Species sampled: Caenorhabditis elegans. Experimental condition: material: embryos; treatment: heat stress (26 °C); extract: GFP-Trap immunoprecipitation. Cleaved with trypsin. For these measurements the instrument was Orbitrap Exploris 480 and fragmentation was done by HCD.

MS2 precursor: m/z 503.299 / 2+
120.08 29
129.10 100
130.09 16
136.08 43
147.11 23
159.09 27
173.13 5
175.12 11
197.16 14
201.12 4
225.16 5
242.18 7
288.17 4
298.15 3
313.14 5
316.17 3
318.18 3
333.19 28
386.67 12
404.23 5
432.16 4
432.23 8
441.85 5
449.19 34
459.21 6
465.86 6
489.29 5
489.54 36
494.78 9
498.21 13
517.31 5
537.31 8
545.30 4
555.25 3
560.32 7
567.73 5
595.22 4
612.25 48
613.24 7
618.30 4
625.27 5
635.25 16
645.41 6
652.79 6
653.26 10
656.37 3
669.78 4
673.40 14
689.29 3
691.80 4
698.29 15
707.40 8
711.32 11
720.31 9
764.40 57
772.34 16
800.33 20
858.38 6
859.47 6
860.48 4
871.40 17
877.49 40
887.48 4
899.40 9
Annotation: y1 +K (147.11), y2 +W (333.19), y5 +AGV (560.32), y7 +GF (764.40), y8 +L (877.49), b2 +KL (242.18), b5 +GFA (517.31), b7 +GV (673.40), b8 +W (859.47), y1-H2O (129.10), y1-NH3 (130.09), y2-NH3 (316.17), b2-NH3 (225.16), b7-NH3 (656.37), a7 (645.41), p-NH3++ (494.78), int LGF (318.18), imm(F) (120.08), imm(W) (159.09)
Putative peptide: KLGFAGVWK, probability 99%
Modified residues: none; Chemical formula: C50H76N12O10; Share of listed intensity explained: 45%; Measured neutral mass: 1004.583 Da; Residues the ladder does not order: G3-F4, G6-V7